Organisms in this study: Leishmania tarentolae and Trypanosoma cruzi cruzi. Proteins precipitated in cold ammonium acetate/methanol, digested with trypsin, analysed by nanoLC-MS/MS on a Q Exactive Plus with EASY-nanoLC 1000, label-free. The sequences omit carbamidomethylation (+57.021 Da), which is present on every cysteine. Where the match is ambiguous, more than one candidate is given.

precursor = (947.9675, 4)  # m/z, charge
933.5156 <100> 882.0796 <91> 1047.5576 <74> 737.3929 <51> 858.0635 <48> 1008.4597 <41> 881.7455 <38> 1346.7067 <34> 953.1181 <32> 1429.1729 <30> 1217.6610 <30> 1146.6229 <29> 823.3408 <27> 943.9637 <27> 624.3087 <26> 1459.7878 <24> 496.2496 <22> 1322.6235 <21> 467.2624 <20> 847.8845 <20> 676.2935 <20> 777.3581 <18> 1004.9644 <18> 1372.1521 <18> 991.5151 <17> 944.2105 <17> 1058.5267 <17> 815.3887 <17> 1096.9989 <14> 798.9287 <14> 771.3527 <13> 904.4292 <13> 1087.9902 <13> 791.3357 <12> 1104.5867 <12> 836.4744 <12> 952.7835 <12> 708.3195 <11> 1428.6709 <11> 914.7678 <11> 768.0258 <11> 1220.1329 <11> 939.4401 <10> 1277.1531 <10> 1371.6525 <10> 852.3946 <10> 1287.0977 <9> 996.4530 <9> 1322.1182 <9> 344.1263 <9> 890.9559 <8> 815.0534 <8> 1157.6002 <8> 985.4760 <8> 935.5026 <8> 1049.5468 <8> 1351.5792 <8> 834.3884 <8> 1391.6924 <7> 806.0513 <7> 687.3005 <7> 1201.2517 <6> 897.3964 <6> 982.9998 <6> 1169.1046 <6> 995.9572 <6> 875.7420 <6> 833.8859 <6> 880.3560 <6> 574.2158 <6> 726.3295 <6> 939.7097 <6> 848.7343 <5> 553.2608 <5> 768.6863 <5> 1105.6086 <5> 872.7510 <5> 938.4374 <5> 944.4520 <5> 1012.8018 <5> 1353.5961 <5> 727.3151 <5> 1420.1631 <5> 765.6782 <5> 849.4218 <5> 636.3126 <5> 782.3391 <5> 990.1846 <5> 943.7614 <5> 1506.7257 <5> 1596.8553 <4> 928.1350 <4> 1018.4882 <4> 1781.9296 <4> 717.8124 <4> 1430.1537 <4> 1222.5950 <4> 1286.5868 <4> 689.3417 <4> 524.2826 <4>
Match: TM(ox)TM(ox)RNGK(ac)PMETELLSNPSHLEAVNPVLQGYTR
Conf.: outside chance
Also possible: (ac)-TMTM(ox)RNGKPM(ox)ETELLSNPSHLEAVNPVLQGYTR [outside chance]; (ac)-TM(ox)TM(ox)RNGKPMETELLSNPSHLEAVNPVLQGYTR [outside chance]; (ac)-TM(ox)TMRNGKPM(ox)ETELLSNPSHLEAVNPVLQGYTR [outside chance]
Positional isomers that this scan does not fully resolve.
Observed mass: 3787.841 Da
Assignments for the leading candidate:
496.2496 y4
624.3087 y5 +Q
737.3929 y6 +L
836.4744 y7 +V
933.5156 y8 +P
467.2624 y8++
1047.5576 y9 +N
524.2826 y9++
1146.6229 y10 +V
1217.6610 y11 +A
1346.7067 y12 +E
1459.7878 y13 +L
1596.8553 y14 +H
798.9287 y14++
890.9559 y16++ +PS
991.5151 y18++ +SN
1104.5867 y20++ +LL
1169.1046 y21++ +E
1351.5792 b11
676.2935 b11++
791.3357 b13++ +TE
847.8845 b14++ +L
904.4292 b15++ +L
1004.9644 b17++ +SN
1096.9989 b19++ +PS
777.3581 b20+++ +H
815.0534 b21+++ +L
1286.5868 b22++ +E
858.0635 b22+++
1322.1182 b23++ +A
881.7455 b23+++
1371.6525 b24++ +V
914.7678 b24+++
1428.6709 b25++ +N
952.7835 b25+++
982.9998 y18-NH3++
717.8124 b12-H2O++
782.3391 b13-H2O++
939.4401 b16-NH3++
995.9572 b17-H2O++
996.4530 b17-NH3++
1087.9902 b19-H2O++
1420.1631 b25-NH3++
815.3887 b21+++ isotope
882.0796 b23+++ isotope
953.1181 b25+++ isotope
1287.0977 b22++ isotope
1322.6235 b23++ isotope
1372.1521 b24++ isotope
1429.1729 b25++ isotope